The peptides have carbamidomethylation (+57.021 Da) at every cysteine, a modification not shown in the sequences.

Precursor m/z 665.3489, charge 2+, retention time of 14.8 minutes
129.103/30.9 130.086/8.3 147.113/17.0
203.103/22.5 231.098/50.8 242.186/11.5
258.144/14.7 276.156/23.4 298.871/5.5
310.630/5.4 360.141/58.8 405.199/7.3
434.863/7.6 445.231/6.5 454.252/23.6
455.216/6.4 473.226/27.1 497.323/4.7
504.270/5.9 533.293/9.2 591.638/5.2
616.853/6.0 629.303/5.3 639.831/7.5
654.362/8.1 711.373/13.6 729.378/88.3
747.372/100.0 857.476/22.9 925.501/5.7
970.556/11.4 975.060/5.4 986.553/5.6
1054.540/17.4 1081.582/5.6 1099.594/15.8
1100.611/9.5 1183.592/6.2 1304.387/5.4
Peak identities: y1-H2O = 129.10, y1-NH3 = 130.09, y1 = 147.11, a2 = 203.10, b2 = 231.10, int LK = 242.19, y2-H2O = 258.14, y2 = 276.16, b3 = 360.14, y3 = 405.20, a4 = 445.23, b8-H2O++ = 454.25, b4-H2O = 455.22, b4 = 473.23, y4 = 504.27, y6-H2O = 711.37, y6 = 729.38, y7 = 857.48, b8 = 925.50, y8 = 970.56, b9 = 1054.54, y9-H2O = 1081.58, y9 = 1099.59, b10 = 1183.59
Assignment: TEELKPQVEEK
Confidence: 99%
Modifications: none
Elemental formula: C57H96N14O22
Monoisotopic mass: 1328.6824 Da
Mass error: +0.7 ppm
Bond coverage: 8 of 10
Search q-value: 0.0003
Order taken from the database: T1-E2, P6-Q7

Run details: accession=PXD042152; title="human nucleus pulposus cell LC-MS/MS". Sample organism: Homo sapiens. NP-40 lysis, immunoprecipitation with target antibody or IgG on protein A/G beads, SDS-PAGE, in-gel reduction, alkylation and tryptic digestion; LC-MS/MS on Q Exactive; search with Proteome Discoverer/Mascot including lysine monomethylation. Sample details: material: nucleus pulposus cells; treatment: control IgG pull-down; extract: co-immunoprecipitate, SDS-PAGE in-gel digest. The protease used was trypsin. Spectra from Q Exactive, fragmentation method HCD.